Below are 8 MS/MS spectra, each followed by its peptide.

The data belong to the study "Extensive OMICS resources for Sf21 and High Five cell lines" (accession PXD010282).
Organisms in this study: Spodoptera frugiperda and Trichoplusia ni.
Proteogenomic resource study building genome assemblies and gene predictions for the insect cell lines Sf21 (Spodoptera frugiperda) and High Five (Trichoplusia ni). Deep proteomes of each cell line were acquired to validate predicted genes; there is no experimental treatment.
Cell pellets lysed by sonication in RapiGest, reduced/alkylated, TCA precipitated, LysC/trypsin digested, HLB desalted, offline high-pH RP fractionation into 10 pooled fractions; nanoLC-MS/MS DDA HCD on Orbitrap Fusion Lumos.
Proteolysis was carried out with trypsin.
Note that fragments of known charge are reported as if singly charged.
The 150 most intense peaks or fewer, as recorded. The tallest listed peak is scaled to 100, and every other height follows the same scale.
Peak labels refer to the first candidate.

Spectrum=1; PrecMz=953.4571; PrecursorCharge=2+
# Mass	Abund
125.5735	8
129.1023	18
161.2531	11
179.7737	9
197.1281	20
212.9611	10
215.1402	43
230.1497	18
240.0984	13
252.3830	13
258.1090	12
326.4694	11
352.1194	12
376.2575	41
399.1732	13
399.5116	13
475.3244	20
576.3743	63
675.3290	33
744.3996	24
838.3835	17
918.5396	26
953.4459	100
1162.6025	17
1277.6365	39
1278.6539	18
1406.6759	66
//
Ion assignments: [(376.2575, "y3 +TKK"), (475.3244, "y4 +V"), (576.3743, "y5 +T"), (918.5396, "y8 +GWV"), (1162.6025, "y10 +DE"), (1277.6365, "y11 +D"), (1406.6759, "y12 +E"), (129.1023, "y1-H2O"), (215.1402, "a2"), (230.1497, "int(TK)"), (240.0984, "int(EQ-H2O)"), (258.1090, "int(EQ)")]
Interpretation: ELEQEDDEGWVTVTKK (confidence 90%)
PTMs: none
Matched intensity: 55%
Cleavages seen: 7 of 15
Observed mass: 1904.900 Da
Order not fixed by the main ion series: E1-Q4, D7-E8, G9-V11, T14-K16

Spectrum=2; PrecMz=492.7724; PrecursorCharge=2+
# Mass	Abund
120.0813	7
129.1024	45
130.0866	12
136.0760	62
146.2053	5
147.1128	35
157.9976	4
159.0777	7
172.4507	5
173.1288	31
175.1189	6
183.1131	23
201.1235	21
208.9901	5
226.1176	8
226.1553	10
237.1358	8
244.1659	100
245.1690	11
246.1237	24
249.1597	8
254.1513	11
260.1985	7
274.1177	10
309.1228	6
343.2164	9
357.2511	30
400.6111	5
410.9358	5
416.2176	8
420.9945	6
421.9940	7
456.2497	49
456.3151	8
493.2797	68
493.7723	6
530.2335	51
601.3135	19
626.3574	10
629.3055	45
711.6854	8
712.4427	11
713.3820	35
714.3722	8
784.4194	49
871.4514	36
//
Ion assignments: [(147.1128, "y1 +K"), (244.1659, "y2 +P"), (456.2497, "y4 +PD"), (713.3820, "y7 +SGI"), (784.4194, "y8 +A"), (871.4514, "y9 +S"), (201.1235, "b2 +LS"), (416.2176, "b5 +ASG"), (626.3574, "b7 +IP"), (129.1024, "y1-H2O"), (130.0866, "y1-NH3"), (226.1553, "y2-H2O"), (183.1131, "b2-H2O"), (254.1513, "b3-H2O"), (173.1288, "a2"), (159.0777, "int(SA)"), (245.1690, "y2+i")]
Interpretation: LSASGIPDPK (confidence 99%)
PTMs: none
Matched intensity: 52%
Cleavages seen: 8 of 9
Observed mass: 983.530 Da
Order not fixed by the main ion series: S4-G5

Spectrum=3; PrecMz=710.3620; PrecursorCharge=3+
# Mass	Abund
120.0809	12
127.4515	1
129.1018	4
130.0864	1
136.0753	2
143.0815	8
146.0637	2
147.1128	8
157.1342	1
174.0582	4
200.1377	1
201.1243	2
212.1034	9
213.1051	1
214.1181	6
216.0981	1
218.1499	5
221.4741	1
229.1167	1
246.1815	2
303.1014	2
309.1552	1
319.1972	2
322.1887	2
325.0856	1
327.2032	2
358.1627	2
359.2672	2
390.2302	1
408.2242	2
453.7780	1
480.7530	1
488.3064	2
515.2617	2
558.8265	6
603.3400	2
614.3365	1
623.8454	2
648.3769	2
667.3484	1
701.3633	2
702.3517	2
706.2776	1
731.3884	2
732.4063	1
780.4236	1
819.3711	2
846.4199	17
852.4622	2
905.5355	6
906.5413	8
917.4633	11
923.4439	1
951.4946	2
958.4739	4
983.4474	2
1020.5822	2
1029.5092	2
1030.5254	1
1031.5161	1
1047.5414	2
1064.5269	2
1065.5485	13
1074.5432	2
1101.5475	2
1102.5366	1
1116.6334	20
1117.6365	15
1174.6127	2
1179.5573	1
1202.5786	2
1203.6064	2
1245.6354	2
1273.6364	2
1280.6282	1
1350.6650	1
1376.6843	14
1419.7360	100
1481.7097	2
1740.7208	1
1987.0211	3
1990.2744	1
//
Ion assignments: [(147.1128, "y1 +K"), (246.1815, "y2 +V"), (359.2672, "y3 +L"), (488.3064, "y4 +E"), (603.3400, "y5 +D"), (731.3884, "y6 +Q"), (846.4199, "y7 +D"), (917.4633, "y8 +A"), (1064.5269, "y9 +F"), (1350.6650, "y12 +ATN"), (1481.7097, "y13 +M"), (958.4739, "y17^2"), (1987.0211, "y18 +A"), (1029.5092, "y19^2 +A"), (143.0815, "b2 +AA"), (214.1181, "b3 +A"), (327.2032, "b4 +I"), (648.3769, "b7 +LAH"), (951.4946, "b10 +MAT"), (1065.5485, "b11 +N"), (129.1018, "y1-H2O"), (130.0864, "y1-NH3"), (1047.5414, "b11-H2O"), (322.1887, "int(LAH)"), (358.1627, "int(DEL)"), (120.0809, "imm F")]
Interpretation: AAAILAHMATNFADQDELVK (confidence 99%)
PTMs: none
Matched intensity: 31%
Cleavages seen: 16 of 19
Observed mass: 2128.064 Da
Order not fixed by the main ion series: L5-H7, A9-T10

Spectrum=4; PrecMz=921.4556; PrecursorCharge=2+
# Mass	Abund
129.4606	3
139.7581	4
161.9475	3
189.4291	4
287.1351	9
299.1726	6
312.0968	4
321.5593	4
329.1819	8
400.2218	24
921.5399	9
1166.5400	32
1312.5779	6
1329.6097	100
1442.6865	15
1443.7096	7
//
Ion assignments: [(1166.5400, "y10"), (1329.6097, "y11 +Y"), (1442.6865, "y12 +I"), (329.1819, "b3 +LTN"), (400.2218, "b4 +A"), (1312.5779, "y11-NH3"), (287.1351, "int(TNA)"), (299.1726, "int(NAI)")]
Interpretation: LTNAIYNTEENSFLGR (confidence 90%)
PTMs: none
Matched intensity: 84%
Cleavages seen: 4 of 15
Observed mass: 1840.897 Da
Order not fixed by the main ion series: L1-N3, N7-R16

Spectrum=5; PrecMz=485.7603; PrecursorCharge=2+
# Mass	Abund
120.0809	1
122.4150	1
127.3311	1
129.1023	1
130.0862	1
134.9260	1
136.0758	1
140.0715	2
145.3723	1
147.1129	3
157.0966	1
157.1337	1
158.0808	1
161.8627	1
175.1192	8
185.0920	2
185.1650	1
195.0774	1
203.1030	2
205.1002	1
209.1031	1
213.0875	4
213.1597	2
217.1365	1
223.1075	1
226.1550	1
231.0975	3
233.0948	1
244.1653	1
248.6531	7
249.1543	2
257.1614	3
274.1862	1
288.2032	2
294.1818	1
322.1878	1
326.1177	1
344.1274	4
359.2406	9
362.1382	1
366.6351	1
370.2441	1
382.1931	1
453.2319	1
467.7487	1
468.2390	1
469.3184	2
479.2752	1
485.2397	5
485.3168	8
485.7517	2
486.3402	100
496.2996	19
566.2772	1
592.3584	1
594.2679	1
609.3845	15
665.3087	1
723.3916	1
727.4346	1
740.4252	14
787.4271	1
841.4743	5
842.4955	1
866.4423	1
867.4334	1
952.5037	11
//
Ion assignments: [(175.1192, "y1 +R"), (288.2032, "y2 +L"), (359.2406, "y3 +A"), (496.2996, "y4 +H"), (248.6531, "y4^2"), (609.3845, "y5 +L"), (740.4252, "y6 +M"), (841.4743, "y7 +T"), (231.0975, "b2 +ET"), (362.1382, "b3 +M"), (479.2752, "y4-NH3"), (592.3584, "y5-NH3"), (723.3916, "y6-NH3"), (213.0875, "b2-H2O"), (344.1274, "b3-H2O"), (594.2679, "b5-H2O"), (665.3087, "b6-H2O"), (203.1030, "a2"), (205.1002, "int(TM-CO)"), (209.1031, "int(HA)"), (233.0948, "int(TM)"), (322.1878, "int(LHA)"), (382.1931, "int(MLH)"), (453.2319, "int(MLHA)"), (249.1543, "y4^2+i")]
Interpretation: ETMLHALR (confidence 99%)
PTMs: none
Matched intensity: 40%
Cleavages seen: 7 of 7
Observed mass: 969.506 Da
Order not fixed by the main ion series: none

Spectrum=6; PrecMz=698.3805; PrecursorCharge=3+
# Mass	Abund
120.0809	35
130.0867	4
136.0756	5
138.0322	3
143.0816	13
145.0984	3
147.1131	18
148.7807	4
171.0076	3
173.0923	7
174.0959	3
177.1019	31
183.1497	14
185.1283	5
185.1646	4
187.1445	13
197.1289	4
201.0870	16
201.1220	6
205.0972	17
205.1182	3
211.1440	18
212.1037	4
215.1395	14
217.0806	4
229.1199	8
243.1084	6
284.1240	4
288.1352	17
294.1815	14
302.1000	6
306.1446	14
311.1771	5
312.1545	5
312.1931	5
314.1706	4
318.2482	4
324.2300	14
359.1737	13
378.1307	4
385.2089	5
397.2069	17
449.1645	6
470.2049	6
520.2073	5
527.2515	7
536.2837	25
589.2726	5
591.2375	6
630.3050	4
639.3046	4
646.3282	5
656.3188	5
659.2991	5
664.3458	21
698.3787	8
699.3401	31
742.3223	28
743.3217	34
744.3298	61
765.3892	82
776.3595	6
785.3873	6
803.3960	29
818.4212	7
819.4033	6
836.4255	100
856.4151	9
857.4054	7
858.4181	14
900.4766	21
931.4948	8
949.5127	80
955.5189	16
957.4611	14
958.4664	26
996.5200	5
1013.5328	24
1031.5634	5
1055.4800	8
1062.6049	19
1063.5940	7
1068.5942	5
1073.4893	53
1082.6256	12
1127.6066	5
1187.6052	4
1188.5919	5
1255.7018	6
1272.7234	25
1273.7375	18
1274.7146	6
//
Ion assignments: [(147.1131, "y1 +K"), (294.1815, "y2 +F"), (536.2837, "y4 +NQ"), (664.3458, "y5 +Q"), (765.3892, "y6 +T"), (836.4255, "y7 +A"), (949.5127, "y8 +L"), (1062.6049, "y9 +I"), (1272.7234, "y11 +PL"), (205.0972, "b2 +GF"), (306.1446, "b3 +T"), (130.0867, "y1-NH3"), (818.4212, "y7-H2O"), (819.4033, "y7-NH3"), (931.4948, "y8-H2O"), (1255.7018, "y11-NH3"), (288.1352, "b3-H2O"), (359.1737, "b4-H2O"), (803.3960, "b8-H2O"), (1013.5328, "b10-H2O"), (177.1019, "a2"), (698.3787, "prec^3"), (145.0984, "int(TA-CO)"), (173.0923, "int(TA)"), (183.1497, "int(PL-CO)"), (185.1283, "int(LA)"), (187.1445, "int(TL-CO)"), (197.1289, "int(TL-H2O)"), (201.0870, "int(AE)"), (211.1440, "int(PL)"), (215.1395, "int(TL)"), (243.1084, "int(QN)"), (312.1931, "int(LTP)"), (324.2300, "int(PLI)"), (120.0809, "imm F"), (1273.7375, "y11+i")]
Interpretation: GFTAETLTPLILATQNQFK (confidence 99%)
PTMs: none
Matched intensity: 57%
Cleavages seen: 11 of 18
Observed mass: 2092.120 Da
Order not fixed by the main ion series: G1-F2, A4-T8, P9-L10, N16-Q17

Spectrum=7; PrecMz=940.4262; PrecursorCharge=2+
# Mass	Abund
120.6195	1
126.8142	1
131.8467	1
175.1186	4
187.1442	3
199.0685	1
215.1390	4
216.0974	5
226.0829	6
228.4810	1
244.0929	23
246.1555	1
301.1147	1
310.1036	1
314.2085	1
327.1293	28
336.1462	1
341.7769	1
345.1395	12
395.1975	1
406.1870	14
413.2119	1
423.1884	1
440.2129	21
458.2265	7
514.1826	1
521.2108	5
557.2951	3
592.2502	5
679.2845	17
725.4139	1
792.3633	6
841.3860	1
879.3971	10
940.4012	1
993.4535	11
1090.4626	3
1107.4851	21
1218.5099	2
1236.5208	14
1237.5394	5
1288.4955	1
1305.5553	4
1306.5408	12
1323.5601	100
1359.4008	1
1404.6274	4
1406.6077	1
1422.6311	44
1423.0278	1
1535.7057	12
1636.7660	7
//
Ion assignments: [(175.1186, "y1 +R"), (246.1555, "y2 +A"), (406.1870, "y3 +C[+57.0215]"), (521.2108, "y4 +D"), (592.2502, "y5 +A"), (679.2845, "y6 +S"), (792.3633, "y7 +L"), (879.3971, "y8 +S"), (993.4535, "y9 +N"), (1107.4851, "y10 +N"), (1236.5208, "y11 +E"), (1323.5601, "y12 +S"), (1422.6311, "y13 +V"), (1535.7057, "y14 +L"), (1636.7660, "y15 +T"), (244.0929, "b2 +NE"), (345.1395, "b3 +T"), (458.2265, "b4 +L"), (557.2951, "b5 +V"), (1090.4626, "y10-NH3"), (1218.5099, "y11-H2O"), (1305.5553, "y12-H2O"), (1306.5408, "y12-NH3"), (1404.6274, "y13-H2O"), (226.0829, "b2-H2O"), (327.1293, "b3-H2O"), (440.2129, "b4-H2O"), (216.0974, "a2"), (187.1442, "int(TL-CO)"), (215.1390, "int(TL)"), (314.2085, "int(TLV)")]
Interpretation: NETLVSENNSLSADC[+57.0215]AR (confidence 99%)
PTMs: carbamidomethylation on C15
Matched intensity: 95%
Cleavages seen: 15 of 16
Observed mass: 1878.838 Da
Order not fixed by the main ion series: N1-E2

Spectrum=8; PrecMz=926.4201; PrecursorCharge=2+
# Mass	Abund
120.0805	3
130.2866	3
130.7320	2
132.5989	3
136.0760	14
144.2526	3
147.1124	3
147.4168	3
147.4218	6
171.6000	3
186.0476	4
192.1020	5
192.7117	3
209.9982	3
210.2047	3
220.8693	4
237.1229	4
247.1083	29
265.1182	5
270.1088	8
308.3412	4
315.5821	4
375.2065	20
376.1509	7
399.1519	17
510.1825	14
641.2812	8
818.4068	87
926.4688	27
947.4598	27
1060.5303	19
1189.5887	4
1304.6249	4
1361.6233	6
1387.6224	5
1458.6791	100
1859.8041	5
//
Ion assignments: [(147.1124, "y1 +K"), (375.2065, "y3 +PM"), (818.4068, "y8"), (947.4598, "y9 +E"), (1060.5303, "y10 +L"), (1189.5887, "y11 +E"), (1361.6233, "y13 +GD"), (1458.6791, "y14 +P"), (265.1182, "b2 +YT"), (247.1083, "b2-H2O"), (376.1509, "b3-H2O"), (237.1229, "a2"), (270.1088, "int(PGD)"), (399.1519, "int(EPGD)"), (641.2812, "int(PGDELE)"), (136.0760, "imm Y")]
Interpretation: YTEPGDELEPTASSPMK (confidence 99%)
PTMs: none
Matched intensity: 77%
Cleavages seen: 9 of 16
Observed mass: 1850.826 Da
Order not fixed by the main ion series: Y1-T2, G5-D6, P10-S14, P15-M16